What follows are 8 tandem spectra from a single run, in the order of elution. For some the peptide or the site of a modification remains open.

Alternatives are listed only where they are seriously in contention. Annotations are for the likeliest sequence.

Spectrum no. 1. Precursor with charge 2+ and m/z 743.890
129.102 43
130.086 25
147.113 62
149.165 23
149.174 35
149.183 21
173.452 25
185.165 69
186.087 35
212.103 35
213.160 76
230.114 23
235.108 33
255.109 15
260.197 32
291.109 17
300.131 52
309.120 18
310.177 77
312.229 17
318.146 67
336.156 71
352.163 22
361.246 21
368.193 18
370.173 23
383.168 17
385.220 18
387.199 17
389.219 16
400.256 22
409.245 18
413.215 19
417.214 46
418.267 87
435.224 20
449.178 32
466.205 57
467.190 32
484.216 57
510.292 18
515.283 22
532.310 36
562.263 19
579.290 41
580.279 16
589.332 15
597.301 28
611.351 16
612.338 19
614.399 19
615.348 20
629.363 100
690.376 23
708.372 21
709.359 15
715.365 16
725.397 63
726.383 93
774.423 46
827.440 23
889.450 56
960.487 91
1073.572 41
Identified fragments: y1 +K 147.113, y2 +I 260.197, y6 589.332, y7 +T 690.376, y8 +H 827.440, b2 +VI 213.160, b3 +V 312.229, y1-18 129.102, y1-17 130.086, a2 185.165
Peptide matches:
- VIVAM(ox)EHTSNGAIK via the M+1 peak, probability 0.99
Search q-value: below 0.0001
Measured neutral mass: 1485.765 Da (M+1 peak)

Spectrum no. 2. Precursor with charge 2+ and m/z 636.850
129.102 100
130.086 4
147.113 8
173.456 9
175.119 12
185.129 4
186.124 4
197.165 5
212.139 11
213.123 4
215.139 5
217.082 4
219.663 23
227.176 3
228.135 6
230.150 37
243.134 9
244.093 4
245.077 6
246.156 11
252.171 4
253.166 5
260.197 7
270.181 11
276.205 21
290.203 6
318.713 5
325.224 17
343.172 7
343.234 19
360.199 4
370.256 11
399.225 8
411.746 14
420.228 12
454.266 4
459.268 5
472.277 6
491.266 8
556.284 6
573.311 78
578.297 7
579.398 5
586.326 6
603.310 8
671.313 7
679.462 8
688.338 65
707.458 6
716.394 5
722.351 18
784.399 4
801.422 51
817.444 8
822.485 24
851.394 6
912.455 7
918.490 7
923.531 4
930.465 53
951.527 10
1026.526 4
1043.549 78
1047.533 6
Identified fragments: y1 +R 175.119, y2 +A 246.156, y3 +N 360.199, y4 +V 459.268, y5 +N 573.311, y6 +N(deam) 688.338, y7 +L 801.422, y8 +E 930.465, y9 +L 1043.549, y10^2 +K 586.326, b2 +TK 230.150, b3 +L 343.234, b4 +E 472.277, y3-17 343.172, y5-17 556.284, y6-17 671.313, y7-17 784.399, y8-18 912.455, y9-17 1026.526, b2-18 212.139, b2-17 213.123, b3-18 325.224, b4-18 454.266, internal-LE-28 215.139, internal-LE 243.134
Peptide matches:
- TKLELN(deam)NVNAR, probability 0.98
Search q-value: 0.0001
Measured neutral mass: 1271.685 Da

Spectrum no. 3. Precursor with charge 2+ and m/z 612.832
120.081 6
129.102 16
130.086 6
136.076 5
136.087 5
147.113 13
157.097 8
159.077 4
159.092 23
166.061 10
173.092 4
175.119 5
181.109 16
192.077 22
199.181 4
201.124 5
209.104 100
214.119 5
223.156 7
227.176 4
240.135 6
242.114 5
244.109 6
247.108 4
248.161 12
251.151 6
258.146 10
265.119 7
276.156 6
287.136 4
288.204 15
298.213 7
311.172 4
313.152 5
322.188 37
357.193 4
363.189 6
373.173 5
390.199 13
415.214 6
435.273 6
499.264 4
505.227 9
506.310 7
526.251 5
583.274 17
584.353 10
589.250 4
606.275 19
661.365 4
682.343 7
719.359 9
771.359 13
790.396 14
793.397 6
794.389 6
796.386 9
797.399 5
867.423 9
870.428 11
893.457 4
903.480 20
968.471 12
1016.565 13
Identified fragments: y1 +K 147.113, y2 +E 276.156, y3 +N 390.199, y4 +N(deam) 505.227, y5 +T 606.275, y6 +I 719.359, y7 +A 790.396, y8 +L 903.480, y9 +I 1016.565, b2 +AH 209.104, b3 +I 322.188, b4 +L 435.273, b5 +A 506.310, y1-18 129.102, y1-17 130.086, y2-18 258.146, y3-17 373.173, y5-17 589.250, a2 181.109, internal-IL-28 199.181, internal-HI-28 223.156, internal-IL 227.176, internal-HI 251.151, internal-ILA 298.213
Peptide matches:
- AHILAITN(deam)NEK, probability 0.98
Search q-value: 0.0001
Measured neutral mass: 1223.649 Da

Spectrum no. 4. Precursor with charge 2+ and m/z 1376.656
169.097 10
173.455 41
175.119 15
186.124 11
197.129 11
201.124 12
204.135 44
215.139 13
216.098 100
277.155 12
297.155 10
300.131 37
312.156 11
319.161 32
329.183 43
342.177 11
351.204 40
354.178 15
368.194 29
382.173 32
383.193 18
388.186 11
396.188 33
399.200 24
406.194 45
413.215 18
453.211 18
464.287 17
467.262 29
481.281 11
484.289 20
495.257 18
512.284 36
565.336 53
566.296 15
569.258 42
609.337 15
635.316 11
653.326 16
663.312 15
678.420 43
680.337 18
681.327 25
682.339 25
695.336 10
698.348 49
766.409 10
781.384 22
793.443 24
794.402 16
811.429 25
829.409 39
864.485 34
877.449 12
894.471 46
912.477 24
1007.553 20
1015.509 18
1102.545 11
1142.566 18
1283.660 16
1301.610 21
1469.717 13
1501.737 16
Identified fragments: y2 +GK 204.135, y3 +N(deam) 319.161, y4 +S 406.194, y5 +Y 569.258, y6 +L 682.339, y7 +F 829.409, y9 +SV 1015.509, y12 +GND 1301.610, b2 +TN 216.098, b3 +I 329.183, y2-18 186.124, y4-18 388.186, b3-17 312.156
Peptide matches:
- TNIYTNTDAGTVSLGNDSVFLYSN(deam)GK, probability 0.90
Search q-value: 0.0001
Measured neutral mass: 2751.297 Da

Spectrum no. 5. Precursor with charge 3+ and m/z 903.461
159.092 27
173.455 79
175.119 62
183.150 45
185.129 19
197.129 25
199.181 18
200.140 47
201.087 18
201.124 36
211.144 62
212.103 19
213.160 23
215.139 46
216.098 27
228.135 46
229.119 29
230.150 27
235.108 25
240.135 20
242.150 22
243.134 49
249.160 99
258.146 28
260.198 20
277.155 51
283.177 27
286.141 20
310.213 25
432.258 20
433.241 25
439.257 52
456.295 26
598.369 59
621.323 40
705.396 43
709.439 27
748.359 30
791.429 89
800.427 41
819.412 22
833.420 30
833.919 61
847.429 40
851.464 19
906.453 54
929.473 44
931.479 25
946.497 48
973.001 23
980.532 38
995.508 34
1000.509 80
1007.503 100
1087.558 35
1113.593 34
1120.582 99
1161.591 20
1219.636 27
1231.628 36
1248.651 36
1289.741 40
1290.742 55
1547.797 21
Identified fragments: y1 +R 175.119, y5 621.323, y7 +GI 791.429, y8 +D 906.453, y9 +T 1007.503, y10 +L 1120.582, y11 +Q 1248.651, y14 +GEI 1547.797, y18^2 973.001, b2 +YL 277.155, b10 1161.591, y11-17 1231.628, a2 249.160, internal-KPG 283.177, internal-DGI 286.141
Peptide matches:
- YLEETKPGKN(deam)GEIQLTDGILAMMR, probability 0.80
Measured neutral mass: 2707.361 Da

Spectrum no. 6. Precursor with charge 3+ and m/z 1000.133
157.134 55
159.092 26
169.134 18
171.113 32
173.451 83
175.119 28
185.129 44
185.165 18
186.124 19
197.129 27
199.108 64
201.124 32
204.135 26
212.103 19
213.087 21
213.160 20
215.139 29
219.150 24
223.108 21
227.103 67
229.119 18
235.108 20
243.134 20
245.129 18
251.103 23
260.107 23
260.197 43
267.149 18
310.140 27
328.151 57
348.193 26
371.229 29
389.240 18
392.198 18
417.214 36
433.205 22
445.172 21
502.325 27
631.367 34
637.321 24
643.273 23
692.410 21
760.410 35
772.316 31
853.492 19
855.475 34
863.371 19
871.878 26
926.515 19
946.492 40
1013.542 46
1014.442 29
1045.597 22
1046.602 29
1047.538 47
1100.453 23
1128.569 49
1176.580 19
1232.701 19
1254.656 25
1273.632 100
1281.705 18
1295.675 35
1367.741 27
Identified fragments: y2 +LK 260.197, y3 +E 389.240, y4 +I 502.325, y5 +E 631.367, y6 +E 760.410, y7 +W 946.492, y8 +T 1047.538, y9 +E 1176.580, y10 +P 1273.632, y10^2 637.321, b2 +AI 185.129, b3 +Y 348.193, b10 1100.453, y3-18 371.229, b4-18 417.214, a2 157.134, internal-PET-18 310.140, internal-PET 328.151, internal-WEE 445.172, internal-PETWE 643.273, internal-PETWEE 772.316, imm. W 159.092
Peptide matches:
- AIYSYQN(deam)GDSYIFSNPETWEEIELK via the M+1 peak, probability 0.75
- AIYSYQNGDSYIFSNPETWEEIELK via the M+2 peak, probability 0.10
Deamidation and a 13C precursor both add about 1 Da.
Measured neutral mass: 2997.377 Da (M+1 peak)

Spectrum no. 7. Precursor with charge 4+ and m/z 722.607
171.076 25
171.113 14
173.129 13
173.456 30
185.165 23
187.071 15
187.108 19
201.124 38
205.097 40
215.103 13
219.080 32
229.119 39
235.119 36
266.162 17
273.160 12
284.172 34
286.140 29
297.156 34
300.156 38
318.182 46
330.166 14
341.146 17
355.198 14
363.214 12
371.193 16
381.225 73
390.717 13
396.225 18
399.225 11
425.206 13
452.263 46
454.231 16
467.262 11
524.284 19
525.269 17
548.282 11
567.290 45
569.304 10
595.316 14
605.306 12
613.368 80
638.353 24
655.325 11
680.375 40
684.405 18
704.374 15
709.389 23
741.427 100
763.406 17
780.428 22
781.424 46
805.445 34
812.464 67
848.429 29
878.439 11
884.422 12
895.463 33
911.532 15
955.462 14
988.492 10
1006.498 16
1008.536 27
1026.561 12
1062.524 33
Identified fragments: y2 +HK 284.172, y3 +P 381.225, y4 +A 452.263, y5 +D 567.290, y6 +L 680.375, y7 +T 781.424, y8 +N 895.463, b2 +FG 205.097, b3 +I 318.182, y2-18 266.162, y3-18 363.214, y7-18 763.406, y8-17 878.439, y9-17 1006.498, internal-VEG 286.140, internal-EGL 300.156, internal-TLD 330.166, internal-GIVE 399.225
Peptide matches:
- FGIVEGLMTTIHAYTNDQNTLDAPHK via the M+1 peak, probability 0.60
- FGIVEGLMTTIHAYTN(deam)DQNTLDAPHK, probability 0.15
Deamidation and a 13C precursor both add about 1 Da.
Measured neutral mass: 2886.399 Da (M+1 peak)

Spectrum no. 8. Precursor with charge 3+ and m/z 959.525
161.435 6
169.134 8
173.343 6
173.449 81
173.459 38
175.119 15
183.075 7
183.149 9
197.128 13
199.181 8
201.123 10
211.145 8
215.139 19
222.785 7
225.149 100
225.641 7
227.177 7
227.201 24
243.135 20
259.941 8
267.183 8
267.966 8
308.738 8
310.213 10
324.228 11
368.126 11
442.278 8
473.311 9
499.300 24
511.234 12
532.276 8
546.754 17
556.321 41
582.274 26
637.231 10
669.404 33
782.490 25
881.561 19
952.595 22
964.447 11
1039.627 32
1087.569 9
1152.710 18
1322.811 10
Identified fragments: y1 +R 175.119, y4 +PLG 442.278, y5 +G 499.300, y6 +G 556.321, y7 +I 669.404, y8 +L 782.490, y9 +V 881.561, y10 +A 952.595, y11 +S 1039.627, y12 +I 1152.710, y14 +GL 1322.811, b3 +M(ox)GY 368.126, b9 964.447, b6-18 637.231, internal-PLV 310.213
Peptide matches:
- M(ox)GYESAPLVGAAAATFGLISAVLIGGPLGR via the M+1 peak, probability 0.85
Measured neutral mass: 2875.553 Da (M+1 peak)

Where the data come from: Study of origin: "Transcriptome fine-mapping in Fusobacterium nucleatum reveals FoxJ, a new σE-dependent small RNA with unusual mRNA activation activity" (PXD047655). Source species: Fusobacterium nucleatum subsp. nucleatum ATCC 23726. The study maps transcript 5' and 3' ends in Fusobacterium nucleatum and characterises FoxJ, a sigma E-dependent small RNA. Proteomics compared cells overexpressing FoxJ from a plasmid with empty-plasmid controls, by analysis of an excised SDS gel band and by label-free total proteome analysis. Digested with trypsin. Mass spectrometer: Orbitrap Fusion. Fragmentation method: HCD.